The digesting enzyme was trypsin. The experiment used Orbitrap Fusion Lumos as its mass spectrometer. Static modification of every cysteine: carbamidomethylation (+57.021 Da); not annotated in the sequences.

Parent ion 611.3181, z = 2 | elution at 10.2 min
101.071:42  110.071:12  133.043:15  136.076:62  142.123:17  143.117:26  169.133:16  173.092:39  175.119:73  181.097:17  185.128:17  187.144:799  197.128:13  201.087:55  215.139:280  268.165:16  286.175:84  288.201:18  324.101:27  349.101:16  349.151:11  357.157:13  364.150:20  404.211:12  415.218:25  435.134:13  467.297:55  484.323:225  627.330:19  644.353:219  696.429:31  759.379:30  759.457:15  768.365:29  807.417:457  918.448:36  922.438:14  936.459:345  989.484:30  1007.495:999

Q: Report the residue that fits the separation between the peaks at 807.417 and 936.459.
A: A difference of 129.042 is observed; it matches glutamate (E), residue mass 129.043.

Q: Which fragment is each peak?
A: 175.119 [y1], 288.201 [y2], 484.323 [y4], 644.353 [y5], 807.417 [y6], 404.211 [y6++], 936.459 [y7], 1007.495 [y8], 215.139 [b2], 286.175 [b3], 415.218 [b4], 467.297 [y4-NH3], 627.330 [y5-NH3], 918.448 [y7-H2O], 989.484 [y8-H2O], 197.128 [b2-H2O], 268.165 [b3-H2O], 187.144 [a2], 173.092 [internal AE-CO], 185.128 [internal LA], 201.087 [internal AE], 324.101 [internal YC], 357.157 [internal CPV], 364.150 [internal AEY], 133.043 [imm. C(cam)], 136.076 [imm. Y]

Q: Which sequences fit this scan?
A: TLAEYCPVLR, 99%

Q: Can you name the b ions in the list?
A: b2, b3 and b4.